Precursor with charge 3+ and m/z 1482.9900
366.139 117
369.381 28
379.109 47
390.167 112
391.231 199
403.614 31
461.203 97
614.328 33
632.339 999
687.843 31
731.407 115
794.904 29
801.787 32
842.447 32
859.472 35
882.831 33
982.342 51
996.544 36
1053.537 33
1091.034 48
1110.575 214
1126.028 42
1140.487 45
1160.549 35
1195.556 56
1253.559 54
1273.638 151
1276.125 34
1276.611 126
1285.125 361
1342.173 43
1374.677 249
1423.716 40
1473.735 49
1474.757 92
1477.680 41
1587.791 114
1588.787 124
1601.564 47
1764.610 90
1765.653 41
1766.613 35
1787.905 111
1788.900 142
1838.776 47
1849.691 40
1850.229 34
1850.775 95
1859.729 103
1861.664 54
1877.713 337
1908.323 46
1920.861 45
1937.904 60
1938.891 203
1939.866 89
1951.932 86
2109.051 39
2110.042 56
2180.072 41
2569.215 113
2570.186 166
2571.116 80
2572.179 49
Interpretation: MSC[Carbamidomethyl]MDNKDGSC[Carbamidomethyl]SVEYIPYEAGTYSLNVTYGGHQVPGSPFK as its M+1 isotope 0.90
Elemental formula: C192H285N49O65S4
Matched intensity: 70%
Protein: Filamin-A (FLNA, P21333)
Observed mass: 4445.948 Da (M+1 peak)
Order not shown by the fragments: M1-C3, M4-D8, G9-E14, P17-E19, G21-Y23, S24-L25, P35-S37, P38-K40
Annotated peaks: 379.109 b3, 390.167 PYE internal, 391.231 y3, 461.203 PYEA internal, 614.328 y6-H2O, 632.339 y6, 687.843 y13 2+, 731.407 y7, 842.447 y8-NH3, 859.472 y8, 882.831 b15 2+, 982.342 b8, 996.544 y9, 1053.537 y10, 1110.575 y11, 1273.638 y12, 1276.125 y24-H2O 2+, 1276.611 y24-NH3 2+, 1285.125 y24 2+, 1374.677 y13, 1473.735 y14, 1587.791 y15, 1588.787 y15 isotope, 1601.564 b14, 1764.610 b15, 1787.905 y17, 1788.900 y17 isotope, 1859.729 b16-H2O, 1877.713 b16, 2109.051 y20, 2110.042 y20 isotope, 2180.072 y21, 2569.215 y24

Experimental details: This sample is of Homo sapiens origin. Experimental condition: material: saphenous vein tissue; clinical group: normal saphenous vein; extract: 4 M guanidine hydrochloride extract. The protease here was trypsin. Fragmented by HCD.